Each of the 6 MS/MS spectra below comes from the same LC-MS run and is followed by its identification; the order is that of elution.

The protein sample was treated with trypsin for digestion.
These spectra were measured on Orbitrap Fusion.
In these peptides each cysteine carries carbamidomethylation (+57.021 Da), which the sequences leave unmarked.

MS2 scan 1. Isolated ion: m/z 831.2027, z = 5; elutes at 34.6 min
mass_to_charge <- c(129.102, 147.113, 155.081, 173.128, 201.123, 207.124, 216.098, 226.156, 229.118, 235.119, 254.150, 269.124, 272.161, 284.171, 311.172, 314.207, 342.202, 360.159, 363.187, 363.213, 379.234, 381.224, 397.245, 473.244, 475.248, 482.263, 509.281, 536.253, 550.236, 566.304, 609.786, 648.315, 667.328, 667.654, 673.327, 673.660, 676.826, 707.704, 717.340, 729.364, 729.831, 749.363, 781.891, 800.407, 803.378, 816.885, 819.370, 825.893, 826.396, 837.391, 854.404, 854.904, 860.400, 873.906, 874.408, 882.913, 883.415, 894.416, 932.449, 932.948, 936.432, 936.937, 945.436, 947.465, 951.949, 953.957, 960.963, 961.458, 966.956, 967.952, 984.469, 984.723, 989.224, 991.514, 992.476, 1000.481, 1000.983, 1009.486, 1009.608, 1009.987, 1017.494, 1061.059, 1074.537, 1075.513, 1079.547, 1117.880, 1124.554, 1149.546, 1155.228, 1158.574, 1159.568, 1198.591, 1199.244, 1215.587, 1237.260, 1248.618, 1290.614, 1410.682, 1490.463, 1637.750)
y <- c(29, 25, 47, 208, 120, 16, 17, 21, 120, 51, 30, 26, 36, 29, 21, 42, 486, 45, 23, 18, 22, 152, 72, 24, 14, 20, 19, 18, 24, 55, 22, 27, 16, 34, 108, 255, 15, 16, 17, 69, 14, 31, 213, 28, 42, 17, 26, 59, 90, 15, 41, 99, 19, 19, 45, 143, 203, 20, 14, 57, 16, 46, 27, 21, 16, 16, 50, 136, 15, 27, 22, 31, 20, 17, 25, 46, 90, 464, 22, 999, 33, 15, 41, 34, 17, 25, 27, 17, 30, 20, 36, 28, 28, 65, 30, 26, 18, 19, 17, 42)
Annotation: 173.128 is a2, 201.123 is b2, 803.378 is b8, 272.161 is b3, 1017.494 is y17++, 749.363 is y7, 254.150 is b3-H2O, 1155.228 is y30+++, 129.102 is y1-H2O, 648.315 is y6, 967.952 is y16++, 1124.554 is y19++, 147.113 is y1, 363.187 is y3, 894.416 is y15++
First choice: TVAATNMNETSSRSHAVFTIVFTQRCHDQLTGLDSEK 90%
Likely interfering peptide: LDLMPGVGGPGSGHGPNFAYGGAPHK (3+, m/z 830.74): 229.118 is b2, 284.171 is y2, 342.202 is b3, 381.224 is y3, 473.244 is b4, 509.281 is y5, 566.304 is y6, 729.364 is y7, 800.407 is y8, 1158.574 is y11, 1215.587 is y12

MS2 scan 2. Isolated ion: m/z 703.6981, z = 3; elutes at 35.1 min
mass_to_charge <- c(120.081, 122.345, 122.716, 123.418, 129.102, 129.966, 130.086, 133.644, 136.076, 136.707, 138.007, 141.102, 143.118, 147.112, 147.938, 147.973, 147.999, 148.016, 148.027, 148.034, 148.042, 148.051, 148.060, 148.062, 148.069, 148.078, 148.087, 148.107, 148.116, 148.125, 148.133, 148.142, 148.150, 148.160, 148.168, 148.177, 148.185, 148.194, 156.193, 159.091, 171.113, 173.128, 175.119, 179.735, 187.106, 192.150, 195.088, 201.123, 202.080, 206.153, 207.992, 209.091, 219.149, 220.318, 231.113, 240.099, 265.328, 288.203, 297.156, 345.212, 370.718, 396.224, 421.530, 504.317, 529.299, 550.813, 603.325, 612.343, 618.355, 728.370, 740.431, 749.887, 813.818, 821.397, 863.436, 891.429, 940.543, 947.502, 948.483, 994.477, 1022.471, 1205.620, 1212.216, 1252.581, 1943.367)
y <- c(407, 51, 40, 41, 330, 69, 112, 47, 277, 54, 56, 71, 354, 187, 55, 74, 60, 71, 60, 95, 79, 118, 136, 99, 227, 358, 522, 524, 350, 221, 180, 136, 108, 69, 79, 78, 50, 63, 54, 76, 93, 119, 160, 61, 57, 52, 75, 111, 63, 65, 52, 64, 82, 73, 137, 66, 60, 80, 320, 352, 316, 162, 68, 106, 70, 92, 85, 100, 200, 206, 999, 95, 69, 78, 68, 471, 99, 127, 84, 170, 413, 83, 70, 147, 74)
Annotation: 740.431 is y7, 891.429 is b8, 1022.471 is b9, 120.081 is F immonium, 345.212 is y3, 129.102 is y1-H2O, 297.156 is int(PAQ), 370.718 is y7++, 136.076 is Y immonium, 728.370 is b7, 147.112 is y1, 994.477 is a9, 396.224 is int(VPAQ), 1252.581 is b11-H2O, 130.086 is y1-NH3, 940.543 is y9, 863.436 is a8, 202.080 is int(SGG)
First choice: RIEQSGGYMFTVPAQVPTK 90%

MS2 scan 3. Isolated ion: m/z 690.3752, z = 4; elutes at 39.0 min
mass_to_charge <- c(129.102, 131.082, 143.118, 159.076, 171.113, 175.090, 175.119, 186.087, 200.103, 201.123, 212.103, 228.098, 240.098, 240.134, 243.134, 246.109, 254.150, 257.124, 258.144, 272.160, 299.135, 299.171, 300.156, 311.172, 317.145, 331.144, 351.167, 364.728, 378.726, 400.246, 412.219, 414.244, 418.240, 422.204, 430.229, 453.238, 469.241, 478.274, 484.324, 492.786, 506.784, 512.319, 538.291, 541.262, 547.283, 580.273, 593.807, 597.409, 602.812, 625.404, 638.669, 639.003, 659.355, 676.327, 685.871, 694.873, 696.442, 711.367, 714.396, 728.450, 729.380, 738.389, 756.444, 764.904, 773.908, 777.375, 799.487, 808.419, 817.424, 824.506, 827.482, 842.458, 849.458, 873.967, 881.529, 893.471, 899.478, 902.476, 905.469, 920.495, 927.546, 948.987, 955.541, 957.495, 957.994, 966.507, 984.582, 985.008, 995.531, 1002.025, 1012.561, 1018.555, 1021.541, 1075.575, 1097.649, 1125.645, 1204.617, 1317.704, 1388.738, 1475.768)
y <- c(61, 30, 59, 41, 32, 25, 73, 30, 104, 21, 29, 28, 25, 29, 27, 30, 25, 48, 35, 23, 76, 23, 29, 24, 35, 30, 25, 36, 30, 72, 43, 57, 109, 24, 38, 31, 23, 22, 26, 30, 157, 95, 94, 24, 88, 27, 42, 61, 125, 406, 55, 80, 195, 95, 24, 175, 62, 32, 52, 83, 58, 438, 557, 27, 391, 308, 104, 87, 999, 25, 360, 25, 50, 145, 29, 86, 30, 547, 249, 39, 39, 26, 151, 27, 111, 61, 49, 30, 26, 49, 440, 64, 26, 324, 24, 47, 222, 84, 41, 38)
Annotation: 817.424 is y16++, 756.444 is b6, 902.476 is y18++, 1012.561 is b9, 738.389 is y14++, 625.404 is b5, 773.908 is y15++, 827.482 is b7, 1075.575 is y10, 777.375 is y7, 905.469 is y8, 1204.617 is y11, 659.355 is y12++, 694.873 is y13++, 506.784 is b9++, 955.541 is b8, 873.967 is y17++, 602.812 is y11++, 957.994 is y19-NH3++, 418.240 is y4, 799.487 is a7, 200.103 is int(AQ), 676.327 is y6, 512.319 is b4, 538.291 is y10++, 547.283 is y5, 808.419 is y16-H2O++, 893.471 is y18-H2O++, 1317.704 is y12, 728.450 is a6, 175.119 is y1, 1018.555 is y9, 966.507 is y19++, 597.409 is a5, 143.118 is int(GL-CO), 729.380 is y14-H2O++, 414.244 is b7++, 1002.025 is y20++, 257.124 is int(AQG), 1125.645 is b10, 593.807 is y11-H2O++, 1388.738 is y13, 159.076 is int(SA), 927.546 is a8, 1475.768 is y14, 258.144 is int(GLS), 317.145 is int(SASA), 171.113 is int(GL), 453.238 is y8++, 186.087 is int(QG), 331.144 is int(MAQ), 246.109 is int(SAS), 131.082 is int(SA-CO), 378.726 is b6++, 240.134 is int(GLS-H2O), 300.156 is int(LEG), 228.098 is int(SAS-H2O), 957.495 is y19-H2O++, 764.904 is y15-H2O++, 243.134 is int(EL), 995.531 is b9-NH3, 484.324 is a4, 842.458 is b16++, 254.150 is int(LSA-H2O), 685.871 is b13++, 1097.649 is a10, 272.160 is int(LSA), 299.171 is int(QGL), 478.274 is b8++, 201.123 is int(LS)
First choice: LRELLMAQGLSASALEGLKTEEGSVR 99%

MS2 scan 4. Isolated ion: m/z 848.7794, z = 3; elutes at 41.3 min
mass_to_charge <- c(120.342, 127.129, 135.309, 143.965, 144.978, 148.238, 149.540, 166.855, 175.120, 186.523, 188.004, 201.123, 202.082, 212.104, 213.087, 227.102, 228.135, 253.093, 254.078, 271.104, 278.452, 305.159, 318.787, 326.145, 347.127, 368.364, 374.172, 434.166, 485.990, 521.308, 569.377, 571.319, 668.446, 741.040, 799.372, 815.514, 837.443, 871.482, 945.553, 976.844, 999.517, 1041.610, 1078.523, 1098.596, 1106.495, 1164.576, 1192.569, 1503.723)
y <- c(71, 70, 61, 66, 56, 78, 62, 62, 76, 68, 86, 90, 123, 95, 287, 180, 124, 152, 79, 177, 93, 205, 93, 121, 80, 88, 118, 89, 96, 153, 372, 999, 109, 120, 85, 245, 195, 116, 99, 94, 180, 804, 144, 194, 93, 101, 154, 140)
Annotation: 1041.610 is y9, 569.377 is y5, 815.514 is y7, 1192.569 is b14, 521.308 is y9++, 1078.523 is b13, 1503.723 is b17, 228.135 is b3, 374.172 is int(PEF), 668.446 is y6, 1164.576 is a14, 175.120 is y1
First choice: GGLAGGAAAHDSLNPDVPEFVPLALR 90%

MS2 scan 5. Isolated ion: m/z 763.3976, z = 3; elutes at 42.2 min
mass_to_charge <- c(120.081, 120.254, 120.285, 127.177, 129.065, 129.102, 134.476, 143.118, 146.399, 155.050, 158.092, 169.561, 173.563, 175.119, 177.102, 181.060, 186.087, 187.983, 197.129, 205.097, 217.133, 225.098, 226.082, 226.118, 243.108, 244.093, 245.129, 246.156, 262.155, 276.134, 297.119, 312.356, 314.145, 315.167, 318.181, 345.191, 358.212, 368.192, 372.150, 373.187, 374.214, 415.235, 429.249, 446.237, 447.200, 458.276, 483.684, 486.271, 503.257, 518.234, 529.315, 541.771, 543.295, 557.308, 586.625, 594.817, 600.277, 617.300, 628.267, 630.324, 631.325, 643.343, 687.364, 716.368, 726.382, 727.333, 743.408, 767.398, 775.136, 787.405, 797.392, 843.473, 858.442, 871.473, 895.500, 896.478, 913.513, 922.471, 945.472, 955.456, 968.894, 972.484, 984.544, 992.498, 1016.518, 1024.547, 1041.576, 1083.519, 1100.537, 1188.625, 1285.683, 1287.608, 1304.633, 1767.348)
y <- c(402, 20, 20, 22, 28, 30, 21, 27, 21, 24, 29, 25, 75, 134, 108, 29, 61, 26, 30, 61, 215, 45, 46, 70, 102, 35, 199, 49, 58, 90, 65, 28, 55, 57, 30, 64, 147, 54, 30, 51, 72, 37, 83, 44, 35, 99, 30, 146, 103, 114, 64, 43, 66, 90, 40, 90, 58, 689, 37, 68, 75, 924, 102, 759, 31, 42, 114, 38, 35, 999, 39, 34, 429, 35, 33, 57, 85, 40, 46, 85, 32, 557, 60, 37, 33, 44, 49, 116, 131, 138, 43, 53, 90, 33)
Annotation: 787.405 is y7, 716.368 is y6, 617.300 is y5, 972.484 is y9, 858.442 is y8, 120.081 is F immonium, 217.133 is int(PF-CO), 245.129 is int(PF), 358.212 is int(PFL), 486.271 is b5, 175.119 is y1, 1100.537 is y10, 1083.519 is y10-NH3, 177.102 is int(GF-CO), 503.257 is y4, 243.108 is int(QN), 458.276 is a5, 276.134 is int(FQ), 1304.633 is y12, 557.308 is b6, 955.456 is y9-NH3, 429.249 is int(APFL), 374.214 is y3, 226.118 is b3, 630.324 is int(PFLANS), 543.295 is int(PFLAN), 345.191 is a4, 529.315 is a6, 186.087 is int(AN), 205.097 is int(GF), 984.544 is b10, 600.277 is y5-NH3, 315.167 is int(NSL), 314.145 is int(QNA), 1287.608 is y12-NH3, 373.187 is b4, 246.156 is y2, 1041.576 is b11, 226.082 is int(NE-H2O), 446.237 is int(FLAN), 1024.547 is b11-NH3, 541.771 is y10-H2O++, 871.473 is b9, 244.093 is int(NE), 447.200 is int(GFQN), 843.473 is a9, 372.150 is int(NEQ), 318.181 is int(LGF), 158.092 is y1-NH3, 129.065 is b2
First choice: GAPFLANSLLGFQNAAVNEQAR 99%

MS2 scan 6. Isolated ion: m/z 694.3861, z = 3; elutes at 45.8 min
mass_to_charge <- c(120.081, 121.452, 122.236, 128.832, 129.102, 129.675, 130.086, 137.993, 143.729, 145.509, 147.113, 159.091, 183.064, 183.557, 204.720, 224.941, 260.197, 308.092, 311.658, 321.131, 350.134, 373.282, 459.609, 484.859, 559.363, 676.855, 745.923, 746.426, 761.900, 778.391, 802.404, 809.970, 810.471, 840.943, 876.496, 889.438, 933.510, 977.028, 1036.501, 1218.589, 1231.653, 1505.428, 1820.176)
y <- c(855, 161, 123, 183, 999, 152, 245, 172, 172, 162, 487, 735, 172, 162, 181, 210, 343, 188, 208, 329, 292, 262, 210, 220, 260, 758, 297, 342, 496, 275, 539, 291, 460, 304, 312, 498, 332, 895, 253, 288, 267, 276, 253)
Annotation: 129.102 is y1-H2O, 977.028 is y16++, 120.081 is F immonium, 159.091 is W immonium, 761.900 is b13++, 147.113 is y1, 260.197 is y2, 746.426 is y12++ isotope, 933.510 is y15++, 745.923 is y12++, 350.134 is int(SDF), 373.282 is y3, 559.363 is y4, 130.086 is y1-NH3
First choice: KSDFIPYRDSVLTWLLK 90%